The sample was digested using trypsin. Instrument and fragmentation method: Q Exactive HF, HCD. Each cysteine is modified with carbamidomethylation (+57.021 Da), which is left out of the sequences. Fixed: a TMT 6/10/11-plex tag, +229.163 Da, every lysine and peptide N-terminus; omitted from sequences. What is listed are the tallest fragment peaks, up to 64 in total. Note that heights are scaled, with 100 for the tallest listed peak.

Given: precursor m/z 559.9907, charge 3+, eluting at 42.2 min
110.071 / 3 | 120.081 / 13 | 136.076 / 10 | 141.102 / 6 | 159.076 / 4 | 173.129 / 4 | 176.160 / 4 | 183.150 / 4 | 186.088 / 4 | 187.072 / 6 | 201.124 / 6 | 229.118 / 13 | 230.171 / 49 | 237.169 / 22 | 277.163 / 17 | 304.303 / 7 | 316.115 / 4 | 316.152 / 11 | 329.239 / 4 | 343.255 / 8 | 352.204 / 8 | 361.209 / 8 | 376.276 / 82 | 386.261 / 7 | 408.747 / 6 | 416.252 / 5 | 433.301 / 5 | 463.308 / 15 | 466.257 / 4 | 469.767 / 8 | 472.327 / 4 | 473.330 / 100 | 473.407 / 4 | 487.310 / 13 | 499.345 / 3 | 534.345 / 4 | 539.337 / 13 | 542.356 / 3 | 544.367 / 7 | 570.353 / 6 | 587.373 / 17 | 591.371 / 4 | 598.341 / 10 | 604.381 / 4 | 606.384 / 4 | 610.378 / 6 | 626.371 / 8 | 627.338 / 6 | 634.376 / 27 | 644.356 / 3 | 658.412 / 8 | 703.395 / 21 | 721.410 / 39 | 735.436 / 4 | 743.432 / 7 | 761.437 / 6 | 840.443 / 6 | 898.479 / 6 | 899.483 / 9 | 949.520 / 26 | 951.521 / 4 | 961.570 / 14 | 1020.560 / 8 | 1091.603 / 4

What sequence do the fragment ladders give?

Precursor m/z 559.9907 at 3+ works out to 1676.950 Da neutral mass.

We read the y series from the C-terminus, starting from water plus a proton (19.018):
y1 376.276: +357.258 = K(+229.16)
y2 473.330: +97.054 = P
y3 587.373: +114.043 = N
y4 658.412: +71.039 = A
From: last y ion; to: whole peptide (MH+); difference: 1019.55 = residues left unassigned

b series, read from the N-terminus, beginning at a proton (1.007):
b1 329.239: +328.232 = V with the terminal +229.16
b2 386.261: +57.022 = G
b3 487.310: +101.049 = T
b4 634.376: +147.066 = F
b5 721.410: +87.034 = S
b7 949.520: +228.110 = a gap (could be D + L/I, or E + V, or M + P, in either order)
b8 1020.560: +71.040 = A
b9 1091.603: +71.043 = A
MH+ - H2O - last b ion: 568.34 = residues left unassigned

The steps fix VGTFS[gap 228.110]AANPK, where a mass stands for residues that they leave open.

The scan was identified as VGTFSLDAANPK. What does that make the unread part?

The gap of 228.110 is LD, calculated 228.111.
The peptide's calculated mass is 1676.950 Da.

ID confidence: almost certain, 99%
Peak labels:
120.081 imm(F)
159.076 int GT
173.129 int SL-CO
186.088 int AN
187.072 int DA
201.124 int SL
229.118 int LD
230.171 cleaved tag
237.169 y2²⁺
316.152 int SLD
329.239 b1
376.276 y1
386.261 b2
473.330 y2
487.310 b3
587.373 y3
606.384 a4
634.376 b4
658.412 y4
703.395 b5-H2O
721.410 b5
949.520 b7
1020.560 b8
1091.603 b9